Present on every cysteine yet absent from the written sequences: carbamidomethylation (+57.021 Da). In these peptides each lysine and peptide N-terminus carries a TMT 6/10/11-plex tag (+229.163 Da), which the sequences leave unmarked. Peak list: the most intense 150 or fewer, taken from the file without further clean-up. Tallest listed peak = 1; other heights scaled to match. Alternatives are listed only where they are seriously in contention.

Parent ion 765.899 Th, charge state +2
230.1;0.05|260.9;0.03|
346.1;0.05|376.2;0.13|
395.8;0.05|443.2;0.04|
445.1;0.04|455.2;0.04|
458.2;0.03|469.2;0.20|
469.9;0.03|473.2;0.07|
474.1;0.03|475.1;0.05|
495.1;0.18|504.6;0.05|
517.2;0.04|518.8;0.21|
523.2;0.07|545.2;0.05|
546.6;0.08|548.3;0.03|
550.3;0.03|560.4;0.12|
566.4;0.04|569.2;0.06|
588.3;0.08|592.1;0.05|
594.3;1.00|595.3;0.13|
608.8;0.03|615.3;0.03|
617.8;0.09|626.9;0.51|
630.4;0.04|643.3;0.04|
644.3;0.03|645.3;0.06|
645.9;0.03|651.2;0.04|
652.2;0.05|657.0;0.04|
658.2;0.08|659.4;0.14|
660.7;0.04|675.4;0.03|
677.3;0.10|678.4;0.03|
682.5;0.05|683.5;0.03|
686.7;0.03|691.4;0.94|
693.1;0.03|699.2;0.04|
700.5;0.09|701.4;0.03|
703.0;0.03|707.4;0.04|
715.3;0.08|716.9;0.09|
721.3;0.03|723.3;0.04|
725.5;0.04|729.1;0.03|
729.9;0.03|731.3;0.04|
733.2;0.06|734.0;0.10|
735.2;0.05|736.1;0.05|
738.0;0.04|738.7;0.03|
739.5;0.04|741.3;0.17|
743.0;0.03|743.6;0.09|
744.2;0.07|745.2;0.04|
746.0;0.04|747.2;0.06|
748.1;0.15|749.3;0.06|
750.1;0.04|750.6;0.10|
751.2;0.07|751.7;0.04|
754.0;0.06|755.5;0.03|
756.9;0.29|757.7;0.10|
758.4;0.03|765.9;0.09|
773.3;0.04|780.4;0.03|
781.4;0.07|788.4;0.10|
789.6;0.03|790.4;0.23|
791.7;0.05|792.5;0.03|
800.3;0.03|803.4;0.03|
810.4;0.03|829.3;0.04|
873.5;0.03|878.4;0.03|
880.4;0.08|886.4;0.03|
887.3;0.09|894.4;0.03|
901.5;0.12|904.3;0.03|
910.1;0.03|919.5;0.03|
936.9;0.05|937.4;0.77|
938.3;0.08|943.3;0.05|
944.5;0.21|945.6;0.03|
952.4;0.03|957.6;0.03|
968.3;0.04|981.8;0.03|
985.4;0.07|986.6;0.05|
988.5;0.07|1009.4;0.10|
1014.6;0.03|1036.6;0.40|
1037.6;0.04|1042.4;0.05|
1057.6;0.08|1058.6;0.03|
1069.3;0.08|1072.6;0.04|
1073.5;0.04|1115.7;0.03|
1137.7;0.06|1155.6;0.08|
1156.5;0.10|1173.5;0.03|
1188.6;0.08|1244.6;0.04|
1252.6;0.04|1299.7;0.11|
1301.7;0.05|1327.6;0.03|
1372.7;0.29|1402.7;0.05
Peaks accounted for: b3 or y5 = 594.3; b4 = 691.4; y8 = 937.4; b9 2+ = 626.9; y9 or b7 = 1036.6; parent-H2O 2+ = 756.9; b5 = 790.4; b7 2+ = 518.8; b6 2+ = 469.2; y4 = 495.1; y6 = 741.3; y8 13C = 938.3; b8 = 1137.7; a3 = 566.4; b9 = 1252.6; y10 = 1173.5
Best hit: QHVPVFVTDEM - high, 95%
Mods: only the fixed ones
Molecular formula: C66[13C]4H108N15[15N]O20S
Monoisotopic mass: 1529.7751 Da
Backbone bonds with an ion: 8 of 10
Protein's organism: Escherichia coli

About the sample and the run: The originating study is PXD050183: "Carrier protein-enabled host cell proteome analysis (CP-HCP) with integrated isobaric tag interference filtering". Origin (species): Escherichia coli. Enzymatic digestion was performed using trypsin. MS instrument: Orbitrap Fusion | fragmentation: CID. Fragment m/z values are accurate only to about 0.5.